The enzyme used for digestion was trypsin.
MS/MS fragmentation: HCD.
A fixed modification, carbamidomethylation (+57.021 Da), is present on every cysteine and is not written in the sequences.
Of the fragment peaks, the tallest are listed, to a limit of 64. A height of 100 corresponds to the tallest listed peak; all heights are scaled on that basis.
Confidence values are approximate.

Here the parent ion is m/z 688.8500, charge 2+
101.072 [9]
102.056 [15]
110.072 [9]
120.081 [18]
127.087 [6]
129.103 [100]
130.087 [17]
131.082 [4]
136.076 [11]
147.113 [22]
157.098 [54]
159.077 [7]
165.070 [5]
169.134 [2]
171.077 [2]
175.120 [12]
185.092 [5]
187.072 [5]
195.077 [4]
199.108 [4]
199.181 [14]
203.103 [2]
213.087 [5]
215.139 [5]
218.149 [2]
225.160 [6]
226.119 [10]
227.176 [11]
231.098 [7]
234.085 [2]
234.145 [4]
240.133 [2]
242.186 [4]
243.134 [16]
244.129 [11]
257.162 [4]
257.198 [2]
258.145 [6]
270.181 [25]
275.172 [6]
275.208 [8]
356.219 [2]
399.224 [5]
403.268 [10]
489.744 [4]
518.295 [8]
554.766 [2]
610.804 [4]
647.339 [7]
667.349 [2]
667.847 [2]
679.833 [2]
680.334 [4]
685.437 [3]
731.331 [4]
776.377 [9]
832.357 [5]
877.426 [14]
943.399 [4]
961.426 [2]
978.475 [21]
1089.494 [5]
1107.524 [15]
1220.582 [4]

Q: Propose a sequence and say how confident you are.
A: [Carbamyl]-LLETTEEDKQK [0.99]

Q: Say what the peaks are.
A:
- imm(Q), 101.072
- imm(E), 102.056
- a1, 129.103
- y1-17, 130.087
- y1, 147.113
- b1, 157.098
- internal TT-18, 185.092
- internal TT, 203.103
- internal ET-18, 213.087
- internal LE-28, 215.139
- internal ET, 231.098
- a2, 242.186
- internal LE, 243.134
- internal DK, 244.129
- y2-18, 257.162
- y2-17, 258.145
- b2, 270.181
- y2, 275.172
- b3, 399.224
- y3, 403.268
- y8^2, 489.744
- y4, 518.295
- y10^2, 610.804
- y5, 647.339
- prec-17^2, 680.334
- y6, 776.377
- y7, 877.426
- y8, 978.475
- y9, 1107.524

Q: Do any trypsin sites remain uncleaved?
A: Total missed: 1 (after K9).

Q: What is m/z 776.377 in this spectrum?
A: Identity of m/z 776.377: y6 - the last 6 residues (EEDKQK), charge 1+.